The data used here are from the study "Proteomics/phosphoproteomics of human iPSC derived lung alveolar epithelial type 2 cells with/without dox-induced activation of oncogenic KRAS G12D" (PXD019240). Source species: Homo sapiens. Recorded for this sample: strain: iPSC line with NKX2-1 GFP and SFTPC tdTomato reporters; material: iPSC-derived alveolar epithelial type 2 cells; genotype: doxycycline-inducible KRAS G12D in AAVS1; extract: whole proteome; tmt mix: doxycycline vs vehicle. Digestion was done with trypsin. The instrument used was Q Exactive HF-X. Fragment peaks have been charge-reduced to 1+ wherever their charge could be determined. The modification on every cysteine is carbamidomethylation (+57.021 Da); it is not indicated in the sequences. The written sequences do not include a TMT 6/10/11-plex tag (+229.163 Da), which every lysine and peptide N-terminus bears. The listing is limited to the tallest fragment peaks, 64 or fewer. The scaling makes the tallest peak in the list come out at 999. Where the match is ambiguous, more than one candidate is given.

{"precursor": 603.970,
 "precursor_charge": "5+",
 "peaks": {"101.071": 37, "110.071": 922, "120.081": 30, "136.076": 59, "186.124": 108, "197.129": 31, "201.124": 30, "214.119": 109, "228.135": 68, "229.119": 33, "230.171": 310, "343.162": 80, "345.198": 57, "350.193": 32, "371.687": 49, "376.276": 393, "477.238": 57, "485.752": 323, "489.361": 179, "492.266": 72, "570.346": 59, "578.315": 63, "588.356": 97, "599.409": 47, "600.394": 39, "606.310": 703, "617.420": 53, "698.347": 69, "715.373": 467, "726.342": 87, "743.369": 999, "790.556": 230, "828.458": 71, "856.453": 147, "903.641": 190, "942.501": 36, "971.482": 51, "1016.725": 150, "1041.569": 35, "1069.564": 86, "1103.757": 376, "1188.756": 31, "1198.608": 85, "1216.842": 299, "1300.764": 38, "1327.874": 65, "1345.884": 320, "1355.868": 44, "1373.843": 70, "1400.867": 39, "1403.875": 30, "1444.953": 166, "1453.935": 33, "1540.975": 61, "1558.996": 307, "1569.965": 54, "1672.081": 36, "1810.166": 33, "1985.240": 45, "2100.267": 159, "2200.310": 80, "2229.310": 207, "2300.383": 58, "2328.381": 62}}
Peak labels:
- y1, 376.276
- y2, 489.361
- y3, 617.420
- b4, 588.356
- b12, 1985.240
- b13, 2100.267
- b14, 2229.310
- b15, 2328.381
- y3-18, 599.409
- y3-17, 600.394
- b4-18, 570.346
- a15, 2300.383
- immonium Q, 101.071
- whole tag, 230.171
Peptide call: GLTSVINQKLKDDEVAQLK
How sure: fairly high, 90%
Molecular formula: C123[13C]16H239N29[15N]4O39
Calculated mass: 3014.8151 Da
Bonds covered: 8 of 18
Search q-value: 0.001
From protein: L-lactate dehydrogenase B chain (LDHB, P07195)
Protein's organism: Homo sapiens